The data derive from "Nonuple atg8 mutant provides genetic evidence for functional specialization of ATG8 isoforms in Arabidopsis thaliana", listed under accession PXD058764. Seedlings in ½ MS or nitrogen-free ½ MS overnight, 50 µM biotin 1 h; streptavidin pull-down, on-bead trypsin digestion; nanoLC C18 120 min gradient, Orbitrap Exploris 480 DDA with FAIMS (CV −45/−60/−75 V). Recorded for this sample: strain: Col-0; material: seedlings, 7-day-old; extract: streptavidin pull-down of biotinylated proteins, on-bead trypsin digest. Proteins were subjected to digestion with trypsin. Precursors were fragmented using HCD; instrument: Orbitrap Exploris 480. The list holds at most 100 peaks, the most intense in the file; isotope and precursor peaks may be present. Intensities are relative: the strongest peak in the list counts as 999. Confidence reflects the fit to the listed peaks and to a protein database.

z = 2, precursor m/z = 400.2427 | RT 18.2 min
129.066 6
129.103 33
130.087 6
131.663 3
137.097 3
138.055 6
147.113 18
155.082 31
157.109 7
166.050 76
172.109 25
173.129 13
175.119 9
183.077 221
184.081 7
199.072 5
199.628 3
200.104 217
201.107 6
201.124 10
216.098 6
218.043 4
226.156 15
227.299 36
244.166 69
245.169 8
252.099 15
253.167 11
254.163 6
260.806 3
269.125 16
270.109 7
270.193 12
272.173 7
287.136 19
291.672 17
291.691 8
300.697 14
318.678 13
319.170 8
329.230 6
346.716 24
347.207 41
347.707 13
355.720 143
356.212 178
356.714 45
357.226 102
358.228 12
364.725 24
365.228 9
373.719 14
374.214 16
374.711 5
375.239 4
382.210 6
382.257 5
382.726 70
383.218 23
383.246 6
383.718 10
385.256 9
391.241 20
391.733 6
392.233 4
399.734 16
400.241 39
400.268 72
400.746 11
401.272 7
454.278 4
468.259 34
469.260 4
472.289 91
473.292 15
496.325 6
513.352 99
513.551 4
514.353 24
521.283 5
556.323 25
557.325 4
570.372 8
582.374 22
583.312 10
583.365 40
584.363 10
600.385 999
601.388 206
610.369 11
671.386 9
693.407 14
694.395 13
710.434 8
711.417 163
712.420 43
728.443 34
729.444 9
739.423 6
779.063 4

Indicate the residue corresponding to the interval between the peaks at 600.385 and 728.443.
The distance between the peaks is 128.058, which fits the residue mass of glutamine (Q), 128.059.

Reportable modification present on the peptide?
Modifications to report: none.

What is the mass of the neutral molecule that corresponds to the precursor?
In daltons, 798.471, from (m/z − 1.00728) × 2.

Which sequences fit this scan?
AQSIRPK
Assignment confidence: 0.98
Runners-up: none found

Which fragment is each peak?
129.103 y1-H2O | 130.087 y1-NH3 | 147.113 y1 | 172.109 a2 | 173.129 SI-CO internal | 183.077 b2-NH3 | 184.081 b2-NH3 M+1 | 200.104 b2 | 201.107 b2 M+1 | 201.124 SI internal | 216.098 QS internal | 226.156 y2-H2O | 244.166 y2 | 245.169 y2 M+1 | 254.163 RP internal | 269.125 b3-H2O | 270.109 b3-NH3 | 270.193 IR internal | 287.136 b3 | 291.691 y5-H2O²⁺ | 300.697 y5²⁺ | 318.678 b6-NH3²⁺ | 355.720 y6-H2O²⁺ | 356.212 y6-NH3²⁺ | 356.714 y6-NH3²⁺ M+1 | 357.226 SIR internal | 358.228 SIR internal M+1 | 364.725 y6²⁺ | 365.228 y6²⁺ M+1 | 382.210 b4-H2O | 382.257 y3-H2O | 391.241 p-H2O²⁺ | 391.733 p-NH3²⁺ | 392.233 p-NH3²⁺ M+1 | 400.241 p²⁺ | 400.746 p²⁺ M+1 | 454.278 SIRP internal | 496.325 y4-NH3 | 513.352 y4 | 514.353 y4 M+1 | 556.323 b5 | 557.325 b5 M+1 | 582.374 y5-H2O | 600.385 y5 | 601.388 y5 M+1 | 710.434 y6-H2O | 711.417 y6-NH3 | 712.420 y6-NH3 M+1 | 728.443 y6 | 729.444 y6 M+1

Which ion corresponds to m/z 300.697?
What appears at m/z 300.697 is y5²⁺, namely the last 5 residues (SIRPK), charge 2+.

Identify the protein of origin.
Acetyl-CoA carboxylase 1 (ACC1, Q38970), residues 421 to 427 (not unique: other genes encoding it, 3).

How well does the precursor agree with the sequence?
We calculate m/z 400.2429, so the error is -0.4 ppm.

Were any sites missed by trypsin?
It has none.